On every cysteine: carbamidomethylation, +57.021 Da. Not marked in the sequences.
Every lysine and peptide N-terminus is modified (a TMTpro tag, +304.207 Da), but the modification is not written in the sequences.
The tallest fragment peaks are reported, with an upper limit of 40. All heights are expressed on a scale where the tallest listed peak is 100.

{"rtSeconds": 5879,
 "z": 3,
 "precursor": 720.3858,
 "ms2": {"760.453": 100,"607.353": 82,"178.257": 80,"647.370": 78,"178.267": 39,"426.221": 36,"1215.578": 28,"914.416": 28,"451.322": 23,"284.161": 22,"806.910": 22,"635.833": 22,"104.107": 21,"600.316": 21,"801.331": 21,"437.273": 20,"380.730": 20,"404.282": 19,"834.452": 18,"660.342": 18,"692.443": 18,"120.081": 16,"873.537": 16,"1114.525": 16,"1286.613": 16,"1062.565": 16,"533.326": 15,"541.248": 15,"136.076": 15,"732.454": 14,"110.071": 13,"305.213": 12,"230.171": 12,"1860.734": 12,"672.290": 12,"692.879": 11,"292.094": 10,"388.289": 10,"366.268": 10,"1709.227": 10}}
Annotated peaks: 426.221 -> y3+ +HNR; 541.248 -> y4+ +D; 672.290 -> y5+ +M; 801.331 -> y6+ +E; 914.416 -> y7+ +L; 1114.525 -> y9+ +SL; 1215.578 -> y10+ +T; 1286.613 -> y11+ +A; 404.282 -> b1+ +V; 533.326 -> b2+ +E; 647.370 -> b3+ +N; 760.453 -> b4+ +L; 873.537 -> b5+ +L; 732.454 -> a4+; 110.071 -> H immonium; 305.213 -> intact tag
Top hit: VENLLATSLLEMDHNR
Certainty: 99%
PTMs: only the fixed ones | Calculated mass: 2158.1377 Da | Precursor error: -1.0 ppm | Intensity explained: 45% | Backbone bonds with an ion: 12 of 15 | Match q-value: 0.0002 | Species: Mus musculus | Neutral mass: 2158.136 Da

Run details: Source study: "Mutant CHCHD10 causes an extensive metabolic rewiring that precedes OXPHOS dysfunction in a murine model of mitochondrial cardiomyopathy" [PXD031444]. Sample from Mus musculus. The protease used was trypsin. Measured on Orbitrap Fusion Lumos (HCD).